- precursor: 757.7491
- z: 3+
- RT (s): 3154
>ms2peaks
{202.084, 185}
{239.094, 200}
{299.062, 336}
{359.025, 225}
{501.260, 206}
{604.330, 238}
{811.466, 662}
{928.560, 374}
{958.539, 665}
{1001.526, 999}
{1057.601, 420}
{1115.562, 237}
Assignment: KIVENAGVFVVNPSNVEAVASK, probability 90%
Mods: none; Formula: C101H167N27O32; Protein: Transcription elongation factor SPT5 (SPT5, P27692); Species: Saccharomyces cerevisiae
Assignments:
internal-SN	202.084
y10²⁺	501.260
y6	604.330
b8	811.466
b9	958.539
y10	1001.526
b10	1057.601
y11	1115.562

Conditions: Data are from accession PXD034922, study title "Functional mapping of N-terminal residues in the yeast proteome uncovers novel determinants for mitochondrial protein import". Organism: Saccharomyces cerevisiae. Conditions of this sample: strain: BY4741; material: cells; genotype: NAT3-protein A tagged; treatment: bait Nat3p (NatB); extract: IgG affinity purification of translating ribosomes (sel-TRAP). Proteins were proteolysed with trypsin. Acquisition: HCD on Q Exactive.